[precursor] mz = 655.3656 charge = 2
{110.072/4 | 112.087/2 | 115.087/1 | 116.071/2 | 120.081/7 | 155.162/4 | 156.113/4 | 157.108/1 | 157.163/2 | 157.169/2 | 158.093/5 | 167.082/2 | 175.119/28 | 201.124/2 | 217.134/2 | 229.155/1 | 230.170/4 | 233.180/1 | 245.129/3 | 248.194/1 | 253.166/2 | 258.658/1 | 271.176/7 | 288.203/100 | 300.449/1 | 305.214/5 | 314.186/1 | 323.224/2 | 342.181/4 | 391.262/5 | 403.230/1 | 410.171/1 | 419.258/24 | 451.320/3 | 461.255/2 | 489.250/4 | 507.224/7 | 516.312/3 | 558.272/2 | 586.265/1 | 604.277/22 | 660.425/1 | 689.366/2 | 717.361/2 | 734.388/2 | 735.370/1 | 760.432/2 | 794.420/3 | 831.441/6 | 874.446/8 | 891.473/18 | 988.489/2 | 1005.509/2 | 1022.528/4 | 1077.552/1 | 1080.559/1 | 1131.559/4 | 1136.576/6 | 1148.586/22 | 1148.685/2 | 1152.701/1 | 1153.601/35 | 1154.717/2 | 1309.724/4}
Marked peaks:
- 175.12: y1+
- 288.20: y2+
- 403.23: y3+
- 794.42: y6+
- 891.47: y7+
- 419.26: b1+
- 516.31: b2+
- 760.43: b4+
- 1022.53: b6+
- 157.11: y1-H2O+
- 158.09: y1-NH3+
- 271.18: y2-NH3+
- 874.45: y7-NH3+
- 1005.51: b6-NH3+
- 391.26: a1+
- 1309.72: prec+
- 217.13: PF-CO internal
- 245.13: PF internal
- 342.18: PPF internal
- 410.17: FFD internal
- 489.25: PPFF internal
- 507.22: PFFD internal
- 604.28: PPFFD internal
- 717.36: PPFFDI internal
- 112.09: R-NH3 immonium
- 120.08: F immonium
- 305.21: cleaved tag
Proposed peptide: [TMTpro]-NPPFFDIR 99%
Monoisotopic mass: 1308.7151 Da
Share of listed intensity explained: 67%
Bonds covered: 6 of 7
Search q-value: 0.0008
Protein: Titin (TTN, Q8WZ42)
Location: 9078-9085
Protein's organism: Homo sapiens
Observed mass: 1308.717 Da

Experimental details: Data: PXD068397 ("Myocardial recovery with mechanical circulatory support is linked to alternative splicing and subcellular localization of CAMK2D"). The sample comes from Homo sapiens. Proteins were proteolysed with trypsin. Instrument used: Q Exactive HF-X. Peaks come from MaxQuant's processed lists, in which most multiply charged fragments are given as 1+.